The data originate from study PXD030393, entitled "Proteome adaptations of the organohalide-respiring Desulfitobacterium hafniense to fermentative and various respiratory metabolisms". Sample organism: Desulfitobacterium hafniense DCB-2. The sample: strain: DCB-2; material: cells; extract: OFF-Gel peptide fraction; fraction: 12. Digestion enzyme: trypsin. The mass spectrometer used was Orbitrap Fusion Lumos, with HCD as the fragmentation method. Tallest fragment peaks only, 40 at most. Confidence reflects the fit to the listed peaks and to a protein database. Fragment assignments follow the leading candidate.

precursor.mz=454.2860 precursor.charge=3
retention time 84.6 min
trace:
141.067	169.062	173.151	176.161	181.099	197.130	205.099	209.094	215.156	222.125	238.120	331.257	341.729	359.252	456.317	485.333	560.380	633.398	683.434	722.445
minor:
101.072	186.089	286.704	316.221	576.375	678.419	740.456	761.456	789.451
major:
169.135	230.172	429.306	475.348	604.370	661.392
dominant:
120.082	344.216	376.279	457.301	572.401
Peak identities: 101.07 imm(Q), 120.08 imm(F), 169.14 internal PV-CO, 186.09 internal GQ, 197.13 internal PV, 205.10 internal FG, 230.17 tag ion, 286.70 y3(2+), 316.22 a1, 344.22 b1, 359.25 y1-NH3, 376.28 y1, 429.31 a2, 457.30 b2, 475.35 y2, 572.40 y3, 576.38 a3, 604.37 b3, 633.40 a4, 661.39 b4, 683.43 y4-NH3, 740.46 y5-NH3, 761.46 a5, 789.45 b5
Match: (tmt)-NIFGQPVK(tmt)
Assignment confidence: confident, 99%
Modified residues: a TMT 6/10/11-plex tag on the N-terminus and a TMT 6/10/11-plex tag on K8 | Molecular formula: C58[13C]8H107N13[15N]2O15 | Precursor mass error: +6.0 ppm | Intensity explained: 94% | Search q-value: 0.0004 | Taxon: Desulfitobacterium hafniense | Observed mass: 1359.836 Da | Order not fixed by the main ion series: none